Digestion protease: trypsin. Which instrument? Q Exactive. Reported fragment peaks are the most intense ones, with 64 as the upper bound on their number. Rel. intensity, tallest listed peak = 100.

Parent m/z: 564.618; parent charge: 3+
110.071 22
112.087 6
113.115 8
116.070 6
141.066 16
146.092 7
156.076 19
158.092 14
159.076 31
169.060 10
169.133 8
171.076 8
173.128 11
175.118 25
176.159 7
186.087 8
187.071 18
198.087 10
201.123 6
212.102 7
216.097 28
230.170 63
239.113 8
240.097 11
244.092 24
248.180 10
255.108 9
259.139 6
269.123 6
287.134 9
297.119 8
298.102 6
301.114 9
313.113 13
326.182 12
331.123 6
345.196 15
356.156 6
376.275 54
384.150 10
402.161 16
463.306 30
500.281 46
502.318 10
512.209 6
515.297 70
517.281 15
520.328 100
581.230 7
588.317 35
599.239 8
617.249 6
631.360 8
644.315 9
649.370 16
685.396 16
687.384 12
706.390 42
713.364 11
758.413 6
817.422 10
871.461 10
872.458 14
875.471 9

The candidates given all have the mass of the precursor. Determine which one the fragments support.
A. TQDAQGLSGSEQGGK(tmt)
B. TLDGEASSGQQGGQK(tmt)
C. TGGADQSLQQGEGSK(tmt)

Option C: TGGADQSLQQGEGSK(tmt). Count the b and y ions that match: 1 for A, 1 for B and 10 for C.

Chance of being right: 99%
Interpreted peaks:
  141.066 b2-H2O
  159.076 b2
  186.087 internal-GGA
  198.087 b3-H2O
  216.097 b3
  230.170 tag ion
  244.092 internal-GAD
  259.139 a4
  269.123 b4-H2O
  287.134 b4
  301.114 internal-GGAD
  313.113 internal-DQS-H2O
  331.123 internal-DQS
  376.275 y1
  384.150 b5-H2O
  402.161 b5
  463.306 y2
  502.318 y3-H2O
  512.209 b6-H2O
  520.328 y3
  599.239 b7-H2O
  617.249 b7
  631.360 y4-H2O
  649.370 y4
  706.390 y5
  817.422 y6-NH3